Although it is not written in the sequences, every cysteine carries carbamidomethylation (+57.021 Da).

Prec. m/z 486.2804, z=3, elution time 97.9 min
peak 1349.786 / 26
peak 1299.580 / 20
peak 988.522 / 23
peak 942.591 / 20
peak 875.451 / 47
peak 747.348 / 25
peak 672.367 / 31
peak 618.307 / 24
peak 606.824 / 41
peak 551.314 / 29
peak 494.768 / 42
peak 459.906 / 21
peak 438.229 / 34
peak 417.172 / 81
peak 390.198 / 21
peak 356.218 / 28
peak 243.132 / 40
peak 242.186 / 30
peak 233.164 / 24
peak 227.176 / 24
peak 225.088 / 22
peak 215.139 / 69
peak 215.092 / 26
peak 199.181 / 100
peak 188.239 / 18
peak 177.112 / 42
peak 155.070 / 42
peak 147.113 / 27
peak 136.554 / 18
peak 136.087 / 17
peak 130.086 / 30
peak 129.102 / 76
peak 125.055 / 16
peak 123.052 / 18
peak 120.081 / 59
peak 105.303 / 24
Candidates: {"LLEILKEVENEK": "very high"}
Formula: C65H113N15O22; Error: +0.6 ppm; Bonds covered: 9 of 11; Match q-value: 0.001; Order not fixed by the main ion series: V8-E9, N10-E11
Labelled peaks: a2+ at 199.181, y1-H2O+ at 129.102, internal LE-CO at 215.139, y7+ at 875.451, y8++ at 494.768, y10-H2O++ at 606.824, internal LE at 243.132, y7++ at 438.229, y11++ at 672.367, y1-NH3+ at 130.086, internal LK at 242.186, y9++ at 551.314, b3+ at 356.218, y1+ at 147.113, y6+ at 747.348, y5+ at 618.307, b2+ at 227.176, y8+ at 988.522, y3+ at 390.198

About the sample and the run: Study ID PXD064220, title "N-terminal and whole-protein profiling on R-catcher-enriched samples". The material is from Homo sapiens. Sample details: material: cell line lysate, R-catcher-enriched proteins; treatment: R-catcher pull-down (N-terminal arginylation binder); extract: whole-protein tryptic digest, high-pH RPLC fractionated; fraction: high-pH fraction 11. The protease here was trypsin. The mass spectrometer used was Q Exactive, with HCD as the fragmentation method.